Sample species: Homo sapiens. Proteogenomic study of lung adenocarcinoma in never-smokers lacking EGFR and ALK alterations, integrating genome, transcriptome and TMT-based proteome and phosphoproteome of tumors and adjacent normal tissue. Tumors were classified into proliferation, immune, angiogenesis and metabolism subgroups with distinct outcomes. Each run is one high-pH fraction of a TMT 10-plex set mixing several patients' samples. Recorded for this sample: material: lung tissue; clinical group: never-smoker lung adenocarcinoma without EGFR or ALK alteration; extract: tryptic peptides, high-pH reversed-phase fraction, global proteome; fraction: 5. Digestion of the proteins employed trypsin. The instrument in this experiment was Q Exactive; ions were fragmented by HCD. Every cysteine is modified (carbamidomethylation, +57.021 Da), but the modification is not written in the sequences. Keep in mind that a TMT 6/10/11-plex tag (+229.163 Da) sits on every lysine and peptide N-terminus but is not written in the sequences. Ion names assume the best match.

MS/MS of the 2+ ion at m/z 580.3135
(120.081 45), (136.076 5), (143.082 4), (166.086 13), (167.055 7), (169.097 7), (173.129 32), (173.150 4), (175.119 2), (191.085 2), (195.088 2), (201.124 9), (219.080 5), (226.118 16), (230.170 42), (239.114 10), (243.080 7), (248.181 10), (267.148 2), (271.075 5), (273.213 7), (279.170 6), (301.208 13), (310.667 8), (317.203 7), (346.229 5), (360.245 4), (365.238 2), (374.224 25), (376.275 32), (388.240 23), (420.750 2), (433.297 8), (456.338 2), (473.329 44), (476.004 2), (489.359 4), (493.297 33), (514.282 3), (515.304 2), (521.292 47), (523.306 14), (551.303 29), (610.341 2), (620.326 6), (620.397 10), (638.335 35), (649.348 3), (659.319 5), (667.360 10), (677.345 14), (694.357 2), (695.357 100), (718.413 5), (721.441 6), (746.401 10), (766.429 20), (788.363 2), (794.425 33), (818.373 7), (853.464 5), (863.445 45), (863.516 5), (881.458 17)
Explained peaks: y1 (166.086), y2 (279.170), b1 (301.208), b2 (388.240), b3 (551.303), b4 (638.335), b5 (695.357), b6 (794.425), b7 (881.458), b4-H2O (620.326), b5-H2O (677.345), b7-H2O (863.445), a1 (273.213), a2 (360.245), a3 (523.306), a4 (610.341), a5 (667.360), a6 (766.429), a7 (853.464), internal-SL-CO (173.129), internal-SL (201.124), F immonium (120.081), Y immonium (136.076), cleaved tag (230.170)
Sequence: ASYSGVSLF
P(correct): 0.99
Calculated mass: 1158.6124 Da | Error: +0.1 ppm | Bond coverage: 8 of 8 | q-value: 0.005 | Protein: Decorin (DCN, P07585) | Protein positions: 322-330 | Neutral mass: 1158.612 Da | Order not shown by the fragments: none